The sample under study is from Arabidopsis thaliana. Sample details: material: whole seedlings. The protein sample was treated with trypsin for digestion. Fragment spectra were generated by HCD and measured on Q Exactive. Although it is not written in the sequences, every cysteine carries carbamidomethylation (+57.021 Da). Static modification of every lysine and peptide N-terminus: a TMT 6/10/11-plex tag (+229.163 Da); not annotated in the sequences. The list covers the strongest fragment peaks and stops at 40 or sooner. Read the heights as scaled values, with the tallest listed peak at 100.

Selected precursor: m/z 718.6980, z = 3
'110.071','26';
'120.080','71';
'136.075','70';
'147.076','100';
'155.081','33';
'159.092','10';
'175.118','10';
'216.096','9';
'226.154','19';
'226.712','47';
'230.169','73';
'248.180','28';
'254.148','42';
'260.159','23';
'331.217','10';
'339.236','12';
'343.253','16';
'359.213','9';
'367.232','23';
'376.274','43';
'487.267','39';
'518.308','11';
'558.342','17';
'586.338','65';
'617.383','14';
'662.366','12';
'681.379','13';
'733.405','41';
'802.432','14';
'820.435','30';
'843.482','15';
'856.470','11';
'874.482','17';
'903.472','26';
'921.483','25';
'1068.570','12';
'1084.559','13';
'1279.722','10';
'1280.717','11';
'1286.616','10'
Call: EQVFSTYSDNQPGVLIQ (almost certain)
Molecular formula: C93[13C]4H149N22[15N]O32 | Calculated mass: 2153.0844 Da | Share of listed intensity explained: 68% | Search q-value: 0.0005 | Termini: one end was not made by the enzyme
Fragment assignments:
120.080	imm(F)
136.075	imm(Y)
147.076	y1
155.081	internal-PG
230.169	cleaved tag
254.148	internal-PGV
260.159	y2
331.217	a1
359.213	b1
367.232	internal-PGVL
487.267	b2
558.342	a3
586.338	b3
733.405	b4
802.432	b5-H2O
820.435	b5
903.472	b6-H2O
921.483	b6
1084.559	b7
1286.616	b9